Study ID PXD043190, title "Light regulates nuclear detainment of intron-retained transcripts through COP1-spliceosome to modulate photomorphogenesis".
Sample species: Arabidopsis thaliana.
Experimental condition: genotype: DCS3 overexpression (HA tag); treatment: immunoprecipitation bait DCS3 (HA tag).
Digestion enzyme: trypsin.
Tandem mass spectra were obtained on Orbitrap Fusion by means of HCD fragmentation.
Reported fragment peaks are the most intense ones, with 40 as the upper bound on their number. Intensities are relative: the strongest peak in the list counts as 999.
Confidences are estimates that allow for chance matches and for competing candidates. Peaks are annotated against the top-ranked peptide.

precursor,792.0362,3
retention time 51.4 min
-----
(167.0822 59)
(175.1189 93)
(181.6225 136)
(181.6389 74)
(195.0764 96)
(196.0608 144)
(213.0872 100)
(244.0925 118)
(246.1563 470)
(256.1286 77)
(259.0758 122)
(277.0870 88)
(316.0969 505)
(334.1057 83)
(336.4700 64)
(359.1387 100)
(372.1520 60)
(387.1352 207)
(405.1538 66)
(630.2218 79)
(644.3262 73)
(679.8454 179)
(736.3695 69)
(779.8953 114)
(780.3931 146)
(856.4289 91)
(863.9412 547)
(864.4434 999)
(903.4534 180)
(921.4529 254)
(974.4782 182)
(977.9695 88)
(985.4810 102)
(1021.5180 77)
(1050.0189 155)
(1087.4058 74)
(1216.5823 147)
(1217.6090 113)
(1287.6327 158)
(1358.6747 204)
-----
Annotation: y1 +R (175.1189) | y2 +A (246.1563) | y8 (903.4534) | y9 +A (974.4782) | y11 +NQ (1216.5823) | y12 +A (1287.6327) | y12^2+ (644.3262) | y13 +A (1358.6747) | y13^2+ (679.8454) | y14^2+ +I (736.3695) | y15^2+ +S (779.8953) | y17^2+ +PA (863.9412) | y18^2+ +D (921.4529) | y19^2+ +Q (985.4810) | b2 +EM(+15.99) (277.0870) | b3 +G (334.1057) | b2-64 (213.0872) | b2-18 (259.0758) | b3-18 (316.0969) | b4-18 (387.1352) | b6-18 (630.2218) | int. QD (244.0925) | int. PAS (256.1286) | int. GAQD (372.1520) | y15^2+ isotope (780.3931) | y17^2+ isotope (864.4434)
ID: EM(+15.99)GAQDPASIAANQAGKEEVDAR
Assignment confidence: 99%
Mods: oxidation on M2; Formula: C95H156N30O39S; Theoretical neutral mass: 2373.0867 Da; Bond coverage: 14 of 22; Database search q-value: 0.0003; Observed mass: 2373.087 Da